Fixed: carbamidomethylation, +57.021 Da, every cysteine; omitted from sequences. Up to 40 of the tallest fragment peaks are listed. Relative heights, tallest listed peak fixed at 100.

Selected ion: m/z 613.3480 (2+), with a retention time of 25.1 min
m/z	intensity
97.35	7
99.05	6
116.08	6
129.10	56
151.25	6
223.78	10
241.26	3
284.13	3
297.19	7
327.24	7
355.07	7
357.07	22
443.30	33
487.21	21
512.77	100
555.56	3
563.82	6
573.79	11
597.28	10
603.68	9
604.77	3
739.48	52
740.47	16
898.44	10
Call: DSVNAPAKPAKK, probability 0.60; else something else, probability 0.40
Interpreted peaks:
- y1-H2O, 129.10
- y7, 739.48
- y4, 443.30
- b5, 487.21
- int. PAK, 297.19
- b3-H2O, 284.13

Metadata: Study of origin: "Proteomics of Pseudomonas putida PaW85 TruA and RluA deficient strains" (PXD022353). Sample organism: Pseudomonas putida KT2440. Cells grown in M9 glucose + casamino acids to mid-log (OD580 ~1.0); whole-cell proteome trypsin digested; label-free LC-MS/MS on Agilent 1200 nanoLC with LTQ Orbitrap XL; MaxQuant/Perseus quantification. Sample conditions: strain: PaW85 (KT2440 isogenic); material: whole cells; genotype: wild type; medium: M9 glucose + casamino acids; time: mid-log phase. Proteins were cut into peptides with trypsin. These spectra were measured on LTQ Orbitrap XL.